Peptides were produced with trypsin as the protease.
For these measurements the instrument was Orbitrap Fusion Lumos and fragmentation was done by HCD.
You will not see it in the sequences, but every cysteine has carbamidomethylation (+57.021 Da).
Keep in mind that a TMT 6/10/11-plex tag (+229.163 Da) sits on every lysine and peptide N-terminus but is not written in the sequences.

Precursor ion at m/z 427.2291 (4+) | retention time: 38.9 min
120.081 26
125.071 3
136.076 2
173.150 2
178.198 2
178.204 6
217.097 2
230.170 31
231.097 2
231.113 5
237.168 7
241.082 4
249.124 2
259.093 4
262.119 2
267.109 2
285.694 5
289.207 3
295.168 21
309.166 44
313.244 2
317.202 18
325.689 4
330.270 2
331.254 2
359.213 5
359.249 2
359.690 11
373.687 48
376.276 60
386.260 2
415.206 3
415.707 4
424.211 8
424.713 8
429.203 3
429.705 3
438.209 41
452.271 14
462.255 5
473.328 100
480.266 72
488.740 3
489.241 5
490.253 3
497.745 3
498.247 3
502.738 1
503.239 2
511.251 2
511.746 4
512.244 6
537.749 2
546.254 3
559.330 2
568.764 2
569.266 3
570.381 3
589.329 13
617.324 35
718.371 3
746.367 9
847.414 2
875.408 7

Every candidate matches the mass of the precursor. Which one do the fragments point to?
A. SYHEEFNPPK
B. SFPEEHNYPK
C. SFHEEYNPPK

Select A (SYHEEFNPPK).

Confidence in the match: 99%
Labelled peaks: y1 at 376.276 | y2 at 473.328 | y2 2+ at 237.168 | y3 at 570.381 | y3 2+ at 285.694 | b1 at 317.202 | b2 at 480.266 | b3 at 617.324 | b3 2+ at 309.166 | b4 at 746.367 | b4 2+ at 373.687 | b5 at 875.408 | b5 2+ at 438.209 | b6 2+ at 511.746 | b7 2+ at 568.764 | y1-NH3 at 359.249 | b2-H2O at 462.255 | b5-H2O 2+ at 429.203 | b6-H2O 2+ at 502.738 | a1 at 289.207 | a2 at 452.271 | a3 at 589.329 | a4 at 718.371 | a5 at 847.414 | int. EE-CO at 231.097 | int. EE-H2O at 241.082 | int. EE at 259.093 | int. FN at 262.119 | int. HE at 267.109 | F immonium at 120.081 | Y immonium at 136.076 | cleaved tag at 230.170 | b5-H2O 2+ iso1 at 429.705